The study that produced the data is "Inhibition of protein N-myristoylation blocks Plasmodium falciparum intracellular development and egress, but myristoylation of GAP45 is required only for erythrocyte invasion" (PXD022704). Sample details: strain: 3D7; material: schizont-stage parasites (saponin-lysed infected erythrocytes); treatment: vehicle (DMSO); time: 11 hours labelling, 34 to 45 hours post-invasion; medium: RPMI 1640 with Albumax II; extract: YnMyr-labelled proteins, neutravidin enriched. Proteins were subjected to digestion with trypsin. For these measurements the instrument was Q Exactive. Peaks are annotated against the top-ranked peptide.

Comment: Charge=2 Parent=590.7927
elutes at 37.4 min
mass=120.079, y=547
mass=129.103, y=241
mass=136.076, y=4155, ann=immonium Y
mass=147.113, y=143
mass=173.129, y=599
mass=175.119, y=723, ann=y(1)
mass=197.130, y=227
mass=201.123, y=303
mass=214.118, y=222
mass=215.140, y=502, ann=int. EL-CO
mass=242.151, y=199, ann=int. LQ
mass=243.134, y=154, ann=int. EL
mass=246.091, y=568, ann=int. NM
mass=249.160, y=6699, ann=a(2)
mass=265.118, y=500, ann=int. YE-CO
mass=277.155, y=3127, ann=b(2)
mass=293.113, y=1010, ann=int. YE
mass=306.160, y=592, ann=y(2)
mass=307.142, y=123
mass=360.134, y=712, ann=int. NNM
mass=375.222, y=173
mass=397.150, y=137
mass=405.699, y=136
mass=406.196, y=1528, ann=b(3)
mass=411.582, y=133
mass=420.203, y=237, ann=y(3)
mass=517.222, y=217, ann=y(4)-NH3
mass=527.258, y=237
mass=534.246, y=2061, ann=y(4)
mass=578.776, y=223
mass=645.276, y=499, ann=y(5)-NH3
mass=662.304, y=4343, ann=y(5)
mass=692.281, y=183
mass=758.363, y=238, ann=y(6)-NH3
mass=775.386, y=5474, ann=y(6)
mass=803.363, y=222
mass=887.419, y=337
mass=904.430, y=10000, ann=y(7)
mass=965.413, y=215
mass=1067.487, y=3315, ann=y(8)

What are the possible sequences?
IYELQNNMR
Confidence in the match: 99%

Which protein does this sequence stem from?
Rhoptry neck protein 5 (PF3D7_0817700, C0H4V4), residues 995 to 1003.

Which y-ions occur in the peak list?
y1, y2, y3, y4, y5, y6, y7 and y8.

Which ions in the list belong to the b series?
b2 and b3.

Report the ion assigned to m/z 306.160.
m/z 306.160 represents y(2), namely the last 2 residues (MR), charge 1+.